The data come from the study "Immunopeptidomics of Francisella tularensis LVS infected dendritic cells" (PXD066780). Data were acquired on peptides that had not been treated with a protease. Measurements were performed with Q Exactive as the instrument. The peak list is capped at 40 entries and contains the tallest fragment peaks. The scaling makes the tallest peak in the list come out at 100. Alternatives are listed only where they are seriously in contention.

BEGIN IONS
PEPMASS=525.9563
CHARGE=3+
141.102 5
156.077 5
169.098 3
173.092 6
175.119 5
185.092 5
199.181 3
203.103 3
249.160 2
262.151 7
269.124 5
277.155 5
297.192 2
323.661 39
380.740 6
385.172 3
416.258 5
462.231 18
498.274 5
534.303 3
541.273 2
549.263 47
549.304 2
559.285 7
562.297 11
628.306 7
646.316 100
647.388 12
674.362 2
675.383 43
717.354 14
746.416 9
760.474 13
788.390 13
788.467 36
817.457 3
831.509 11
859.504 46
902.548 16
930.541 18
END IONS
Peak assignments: y(2) +RS = 262.15, y(4) +AE = 462.23, y(5) +S = 549.26, y(6) +P = 646.32, y(6)^2 = 323.66, y(7) +A = 717.35, y(8) +A = 788.39, b(4) = 562.30, b(5) +L = 675.38, b(6) +L = 788.47, b(7) +A = 859.50, b(8) +A = 930.54, y(6)-H2O = 628.31, b(2)-NH3 = 269.12, b(10)-NH3^2 = 549.30, a(4) = 534.30, a(5) = 647.39, a(6) = 760.47, a(7) = 831.51, a(8) = 902.55, int AP-CO = 141.10, int AP = 169.10, int PS = 185.09, int LY-CO = 249.16, int LY = 277.16, int PSAE = 385.17, int PSAER = 541.27
Peptide matches:
- ERLYLLAAPSAERS, probability 0.99
Mods: none | Molecular formula: C69H114N20O22 | Theoretical neutral mass: 1574.8417 Da | Share of listed intensity explained: 89% | Protein match: Docking protein 2 (Dok2, O70469) | Location: 93-106 | Species: Mus musculus | Neutral mass: 1574.847 Da | Residues whose order the peaks leave open: E1-Y4, A11-E12, R13-S14